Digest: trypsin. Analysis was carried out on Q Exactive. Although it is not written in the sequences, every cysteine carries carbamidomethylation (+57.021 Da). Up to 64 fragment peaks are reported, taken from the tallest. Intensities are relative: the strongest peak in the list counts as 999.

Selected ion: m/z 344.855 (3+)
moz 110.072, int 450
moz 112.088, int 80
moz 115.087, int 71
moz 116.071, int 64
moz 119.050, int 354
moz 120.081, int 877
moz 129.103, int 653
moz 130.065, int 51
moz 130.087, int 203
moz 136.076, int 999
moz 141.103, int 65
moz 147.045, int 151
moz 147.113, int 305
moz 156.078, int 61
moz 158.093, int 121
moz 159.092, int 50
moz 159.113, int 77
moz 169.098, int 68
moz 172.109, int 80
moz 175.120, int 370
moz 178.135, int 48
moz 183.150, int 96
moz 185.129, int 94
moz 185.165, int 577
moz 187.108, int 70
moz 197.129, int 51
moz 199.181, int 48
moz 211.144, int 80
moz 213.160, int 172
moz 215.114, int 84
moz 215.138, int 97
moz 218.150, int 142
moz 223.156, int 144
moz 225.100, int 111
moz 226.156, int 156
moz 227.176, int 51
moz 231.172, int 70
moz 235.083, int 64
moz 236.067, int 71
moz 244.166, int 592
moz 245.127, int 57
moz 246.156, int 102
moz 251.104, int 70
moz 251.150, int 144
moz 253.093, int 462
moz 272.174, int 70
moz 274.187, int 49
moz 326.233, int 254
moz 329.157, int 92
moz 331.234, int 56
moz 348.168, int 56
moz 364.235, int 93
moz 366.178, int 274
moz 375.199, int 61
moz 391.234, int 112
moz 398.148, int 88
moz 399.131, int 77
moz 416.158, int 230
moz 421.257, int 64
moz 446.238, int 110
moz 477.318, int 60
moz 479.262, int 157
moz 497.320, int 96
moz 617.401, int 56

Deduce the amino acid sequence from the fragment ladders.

From precursor m/z 344.855 and charge 3+, the neutral mass comes to 1031.543 Da.

The y series goes from the C-terminus, and its starting value is water plus a proton (19.018):
y1 147.113: +128.095 = K
y2 244.166: +97.053 = P
y3 391.234: +147.068 = F
y5 617.401: +226.167 = tentatively L/I + L/I
Remainder from the last y ion to MH+: 415.15 = residues left unassigned

Partial sequence: [415.15][226.167]FPK.

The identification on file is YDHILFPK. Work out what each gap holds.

415.15 = YDH (calculated 415.149)
226.167 = IL (calculated 226.168)
Its calculated mass is 1031.544 Da, and the precursor gives 1031.543.

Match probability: 99%
Ions assigned: H immonium = 110.07 | F immonium = 120.08 | y1-H2O = 129.10 | y1-NH3 = 130.09 | Y immonium = 136.08 | y1 = 147.11 | y2-H2O = 226.16 | y2 = 244.17 | a2 = 251.10 | HIL internal = 364.24 | DHI internal = 366.18 | y3 = 391.23 | b3-H2O = 398.15 | b3 = 416.16 | DHIL internal = 479.26 | y5 = 617.40